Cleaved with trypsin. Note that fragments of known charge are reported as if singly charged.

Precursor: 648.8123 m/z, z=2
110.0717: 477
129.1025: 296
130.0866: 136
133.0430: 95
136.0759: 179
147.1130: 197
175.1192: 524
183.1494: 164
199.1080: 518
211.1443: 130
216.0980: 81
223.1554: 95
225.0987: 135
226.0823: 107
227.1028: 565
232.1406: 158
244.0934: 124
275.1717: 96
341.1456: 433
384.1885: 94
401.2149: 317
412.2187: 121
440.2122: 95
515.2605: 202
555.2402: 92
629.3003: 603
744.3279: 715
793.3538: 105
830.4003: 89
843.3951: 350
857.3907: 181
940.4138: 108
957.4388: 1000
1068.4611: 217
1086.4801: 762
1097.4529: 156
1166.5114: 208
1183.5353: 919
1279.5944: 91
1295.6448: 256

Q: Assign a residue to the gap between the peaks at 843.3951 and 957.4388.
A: The distance between the peaks is 114.0437, which fits the residue mass of asparagine (N), 114.0429.

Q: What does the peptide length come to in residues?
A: It contains 11 residues.

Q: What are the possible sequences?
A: IPENVDNNPER
How sure: 99%
Alternatives: none in contention

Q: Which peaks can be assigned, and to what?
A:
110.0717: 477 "?"
129.1025: 296 "?"
130.0866: 136 "?"
133.0430: 95 "?"
136.0759: 179 "?"
147.1130: 197 "?"
175.1192: 524 "y1"
183.1494: 164 "a2"
199.1080: 518 "internal PE-CO"
211.1443: 130 "b2"
216.0980: 81 "internal EN-CO"
223.1554: 95 "?"
225.0987: 135 "?"
226.0823: 107 "internal EN-H2O"
227.1028: 565 "internal PE"
232.1406: 158 "?"
244.0934: 124 "internal EN"
275.1717: 96 "?"
341.1456: 433 "internal PEN"
384.1885: 94 "y3-NH3"
401.2149: 317 "y3"
412.2187: 121 "?"
440.2122: 95 "internal PENV"
515.2605: 202 "y4"
555.2402: 92 "internal PENVD"
629.3003: 603 "y5"
744.3279: 715 "y6"
793.3538: 105 "?"
830.4003: 89 "?"
843.3951: 350 "y7"
857.3907: 181 "?"
940.4138: 108 "y8-NH3"
957.4388: 1000 "y8"
1068.4611: 217 "?"
1086.4801: 762 "y9"
1097.4529: 156 "?"
1166.5114: 208 "y10-NH3"
1183.5353: 919 "y10"
1279.5944: 91 "?"
1295.6448: 256 "?"

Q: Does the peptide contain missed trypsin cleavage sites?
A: Zero.

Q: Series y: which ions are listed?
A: y1, y3, y4, y5, y6, y7, y8, y9 and y10.